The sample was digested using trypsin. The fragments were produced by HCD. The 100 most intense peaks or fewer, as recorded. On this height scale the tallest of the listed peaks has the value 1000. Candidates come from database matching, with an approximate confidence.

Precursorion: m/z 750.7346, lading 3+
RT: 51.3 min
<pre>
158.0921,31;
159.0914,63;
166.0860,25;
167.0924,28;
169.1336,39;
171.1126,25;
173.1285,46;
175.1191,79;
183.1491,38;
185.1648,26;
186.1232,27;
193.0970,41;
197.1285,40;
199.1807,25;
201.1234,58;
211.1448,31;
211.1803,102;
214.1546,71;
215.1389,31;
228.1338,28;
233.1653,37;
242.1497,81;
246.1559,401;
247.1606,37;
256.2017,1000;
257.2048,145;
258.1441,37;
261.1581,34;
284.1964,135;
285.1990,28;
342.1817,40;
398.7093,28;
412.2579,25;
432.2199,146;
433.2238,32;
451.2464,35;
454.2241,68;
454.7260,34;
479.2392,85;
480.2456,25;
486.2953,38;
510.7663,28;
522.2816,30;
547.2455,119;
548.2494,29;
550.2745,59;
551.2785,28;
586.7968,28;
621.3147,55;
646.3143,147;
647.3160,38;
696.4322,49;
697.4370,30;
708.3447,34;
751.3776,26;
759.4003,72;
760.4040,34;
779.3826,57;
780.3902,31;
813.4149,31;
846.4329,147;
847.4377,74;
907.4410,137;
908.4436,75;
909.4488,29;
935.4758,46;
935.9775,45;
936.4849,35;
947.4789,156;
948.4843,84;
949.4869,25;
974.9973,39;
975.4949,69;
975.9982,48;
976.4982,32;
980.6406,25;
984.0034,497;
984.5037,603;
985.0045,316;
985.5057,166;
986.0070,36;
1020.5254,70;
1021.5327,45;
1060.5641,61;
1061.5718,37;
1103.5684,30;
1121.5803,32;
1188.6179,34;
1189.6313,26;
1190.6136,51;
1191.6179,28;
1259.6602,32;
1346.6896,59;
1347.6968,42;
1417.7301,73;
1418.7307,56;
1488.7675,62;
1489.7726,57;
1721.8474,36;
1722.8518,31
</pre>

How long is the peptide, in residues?
The peptide is 21 residues long.

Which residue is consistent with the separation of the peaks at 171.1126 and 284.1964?
Here the gap is 113.0838, a match for leucine or isoleucine (L/I) with its residue mass of 113.0841.

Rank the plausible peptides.
1) (cam)-LIPPFHAASAQLTSLVDADAR - 90%

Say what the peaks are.
175.12 y1 | 246.16 y2 | 432.22 y4 | 547.25 y5 | 646.31 y6 | 759.40 y7 | 846.43 y8 | 947.48 y9 | 1060.56 y10 | 1188.62 y11 | 1259.66 y12 | 1346.69 y13 | 1417.73 y14 | 1488.77 y15 | 813.41 y16 2+ | 935.48 y18 2+ | 984.00 y19 2+ | 171.11 b1 | 284.20 b2 | 158.09 y1-NH3 | 975.00 y19-H2O 2+ | 975.49 y19-NH3 2+ | 256.20 a2 | 173.13 internal SL-CO | 183.15 internal IP-CO | 197.13 internal LT-H2O | 201.12 internal SL | 211.14 internal IP | 214.15 internal QL-CO | 215.14 internal LT | 242.15 internal QL | 342.18 internal PPF | 479.24 internal PPFH | 550.27 internal PPFHA | 621.31 internal PPFHAA | 247.16 y2 M+1 | 257.20 a2 M+1 | 285.20 b2 M+1 | 433.22 y4 M+1 | 480.25 internal PPFH M+1 | 548.25 y5 M+1 | 551.28 internal PPFHA M+1 | 647.32 y6 M+1 | 760.40 y7 M+1 | 847.44 y8 M+1 | 935.98 y18 2+ M+1 | 936.48 y18 2+ M+2 | 948.48 y9 M+1 | 949.49 y9 M+2 | 976.00 y19-NH3 2+ M+1 | 976.50 y19-NH3 2+ M+2 | 984.50 y19 2+ M+1 | 985.00 y19 2+ M+2 | 985.51 y19 2+ M+3 | 1061.57 y10 M+1 | 1189.63 y11 M+1 | 1347.70 y13 M+1 | 1418.73 y14 M+1 | 1489.77 y15 M+1

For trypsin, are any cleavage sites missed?
Missed sites: 0.